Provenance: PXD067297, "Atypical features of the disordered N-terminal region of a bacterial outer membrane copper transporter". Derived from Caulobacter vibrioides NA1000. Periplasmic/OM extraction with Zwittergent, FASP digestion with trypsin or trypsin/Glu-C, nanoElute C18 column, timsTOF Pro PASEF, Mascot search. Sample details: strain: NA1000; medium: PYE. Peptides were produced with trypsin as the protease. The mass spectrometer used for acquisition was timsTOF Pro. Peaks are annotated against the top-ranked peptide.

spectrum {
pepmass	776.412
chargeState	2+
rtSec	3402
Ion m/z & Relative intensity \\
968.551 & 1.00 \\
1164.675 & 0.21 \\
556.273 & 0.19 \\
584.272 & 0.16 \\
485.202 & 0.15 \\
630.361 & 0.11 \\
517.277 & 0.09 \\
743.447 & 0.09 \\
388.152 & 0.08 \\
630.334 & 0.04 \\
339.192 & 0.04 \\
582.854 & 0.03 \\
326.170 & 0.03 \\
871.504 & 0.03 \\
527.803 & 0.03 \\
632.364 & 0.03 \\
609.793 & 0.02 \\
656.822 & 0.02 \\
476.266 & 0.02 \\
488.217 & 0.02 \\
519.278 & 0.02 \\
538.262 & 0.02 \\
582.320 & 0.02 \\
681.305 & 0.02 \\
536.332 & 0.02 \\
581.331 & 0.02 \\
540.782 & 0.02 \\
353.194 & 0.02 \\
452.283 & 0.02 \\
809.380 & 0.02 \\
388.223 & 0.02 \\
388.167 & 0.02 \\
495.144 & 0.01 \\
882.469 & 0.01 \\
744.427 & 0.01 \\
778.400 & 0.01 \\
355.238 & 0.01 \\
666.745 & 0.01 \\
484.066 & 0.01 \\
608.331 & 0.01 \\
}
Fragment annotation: y_3 at 388.223, y_4 at 517.277, y_5 at 630.361, y_6 at 743.447, y_7 at 871.504, y_8 at 968.551, y_10 at 1164.675, b_3 at 388.152, b_4 at 485.202, b_5 at 584.272, b_7 at 809.380, y_8-NH3^2+ at 476.266, a_5 at 556.273, int. EPV at 326.170, int. PQLLE at 581.331
Possible identities:
#1 [Gln->pyro-Glu]-QFEPVPQLLENVR	99%
Modified residues: cyclisation to pyroglutamate on the N-terminus
Theoretical neutral mass: 1550.8093 Da
Explained intensity: 81%
Bond coverage: 8 of 12
From protein: Phosphoglucosamine mutase (glmM, B8GXK7)
Protein positions: 370-382
Organism: Caulobacter vibrioides
Observed mass: 1550.809 Da
Order not shown by the fragments: Q1-E3, N11-R13